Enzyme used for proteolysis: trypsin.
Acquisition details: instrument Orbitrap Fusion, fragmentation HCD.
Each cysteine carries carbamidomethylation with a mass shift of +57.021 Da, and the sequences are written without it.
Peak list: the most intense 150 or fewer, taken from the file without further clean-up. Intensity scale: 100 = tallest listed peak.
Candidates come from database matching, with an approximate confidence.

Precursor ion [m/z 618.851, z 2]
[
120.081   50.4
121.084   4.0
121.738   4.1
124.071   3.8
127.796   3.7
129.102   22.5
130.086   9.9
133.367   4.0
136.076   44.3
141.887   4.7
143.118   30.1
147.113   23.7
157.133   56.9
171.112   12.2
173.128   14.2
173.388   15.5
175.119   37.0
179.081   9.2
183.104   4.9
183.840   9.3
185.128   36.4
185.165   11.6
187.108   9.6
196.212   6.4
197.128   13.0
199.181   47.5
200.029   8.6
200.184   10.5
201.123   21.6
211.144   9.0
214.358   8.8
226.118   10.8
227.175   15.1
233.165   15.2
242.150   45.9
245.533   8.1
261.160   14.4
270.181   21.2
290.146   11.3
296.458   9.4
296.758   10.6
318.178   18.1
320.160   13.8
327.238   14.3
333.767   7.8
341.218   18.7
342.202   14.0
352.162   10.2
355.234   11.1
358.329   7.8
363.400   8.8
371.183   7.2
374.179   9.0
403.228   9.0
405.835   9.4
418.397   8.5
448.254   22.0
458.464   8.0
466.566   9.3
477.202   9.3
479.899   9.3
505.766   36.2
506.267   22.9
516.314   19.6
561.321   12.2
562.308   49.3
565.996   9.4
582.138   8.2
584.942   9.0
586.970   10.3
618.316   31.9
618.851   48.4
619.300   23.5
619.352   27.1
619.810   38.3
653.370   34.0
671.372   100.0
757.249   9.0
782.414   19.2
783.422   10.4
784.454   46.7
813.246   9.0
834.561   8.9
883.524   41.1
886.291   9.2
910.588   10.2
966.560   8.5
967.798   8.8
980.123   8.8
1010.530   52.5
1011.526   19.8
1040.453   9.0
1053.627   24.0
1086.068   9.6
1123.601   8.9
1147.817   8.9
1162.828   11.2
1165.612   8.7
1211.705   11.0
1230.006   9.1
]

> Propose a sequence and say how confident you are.
ILDIEHLLDR (confidence 99%)

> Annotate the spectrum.
m/z 175.12: y_1
m/z 290.15: y_2
m/z 403.23: y_3
m/z 516.31: y_4
m/z 653.37: y_5
m/z 782.41: y_6
m/z 448.25: y_7++
m/z 1010.53: y_8
m/z 505.77: y_8++
m/z 1123.60: y_9
m/z 562.31: y_9++
m/z 227.18: b_2
m/z 342.20: b_3
m/z 199.18: a_2
m/z 618.85: prec++
m/z 200.18: a_2 isotope
m/z 506.27: y_8++ isotope
m/z 619.35: prec++ isotope
m/z 783.42: y_6 isotope
m/z 1011.53: y_8 isotope